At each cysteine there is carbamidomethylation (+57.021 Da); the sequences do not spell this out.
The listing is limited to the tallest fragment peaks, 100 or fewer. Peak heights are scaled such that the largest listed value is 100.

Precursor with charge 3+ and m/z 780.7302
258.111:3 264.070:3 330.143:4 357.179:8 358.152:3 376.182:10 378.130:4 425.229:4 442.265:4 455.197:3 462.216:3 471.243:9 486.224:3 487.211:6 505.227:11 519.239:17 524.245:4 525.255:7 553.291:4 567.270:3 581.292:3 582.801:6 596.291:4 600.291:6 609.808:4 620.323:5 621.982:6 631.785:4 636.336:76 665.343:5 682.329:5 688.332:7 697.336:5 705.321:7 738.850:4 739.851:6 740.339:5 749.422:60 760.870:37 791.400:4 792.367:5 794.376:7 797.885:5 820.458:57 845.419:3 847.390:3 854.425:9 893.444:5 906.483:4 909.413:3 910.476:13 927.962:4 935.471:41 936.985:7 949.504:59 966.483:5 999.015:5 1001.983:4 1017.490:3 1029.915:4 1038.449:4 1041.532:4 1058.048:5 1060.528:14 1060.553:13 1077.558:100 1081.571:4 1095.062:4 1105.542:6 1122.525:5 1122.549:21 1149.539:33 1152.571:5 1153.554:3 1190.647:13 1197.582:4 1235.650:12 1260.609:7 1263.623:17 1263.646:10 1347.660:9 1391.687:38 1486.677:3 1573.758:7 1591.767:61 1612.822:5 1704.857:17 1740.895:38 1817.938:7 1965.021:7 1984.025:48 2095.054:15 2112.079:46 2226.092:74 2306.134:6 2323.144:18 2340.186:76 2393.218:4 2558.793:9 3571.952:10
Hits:
1) IDQ(deam)LEGDHQLIQEALIFDNK: 55%
Ions assigned: 258.111 [internal-QE] | 376.182 [y3] | 455.197 [b8^2+] | 471.243 [b4] | 519.239 [b9^2+] | 567.270 [b10-NH3^2+] | 600.291 [b5] | 636.336 [y5] | 749.422 [y6] | 760.870 [b13^2+] | 820.458 [y7] | 909.413 [b8] | 935.471 [y16^2+] | 949.504 [y8] | 1060.528 [y9-NH3] | 1077.558 [y9] | 1105.542 [y19-NH3^2+] | 1190.647 [y10] | 1263.623 [b11] | 1391.687 [b12] | 1573.758 [b14-H2O] | 1591.767 [b14] | 1704.857 [b15] | 1740.895 [y15] | 1817.938 [b16] | 1965.021 [b17] | 2095.054 [y18-NH3] | 2112.079 [y18] | 2340.186 [prec]

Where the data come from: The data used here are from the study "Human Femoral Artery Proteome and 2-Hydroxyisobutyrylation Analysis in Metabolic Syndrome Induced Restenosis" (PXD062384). The sample was taken from Homo sapiens. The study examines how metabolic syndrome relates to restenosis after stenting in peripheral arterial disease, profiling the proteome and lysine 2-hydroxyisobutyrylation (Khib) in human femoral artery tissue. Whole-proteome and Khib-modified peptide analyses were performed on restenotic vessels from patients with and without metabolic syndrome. Protease: trypsin. Instrument: timsTOF Pro. These are deconvoluted peaks, so an ion of higher charge, the precursor included, can appear at its 1+ m/z.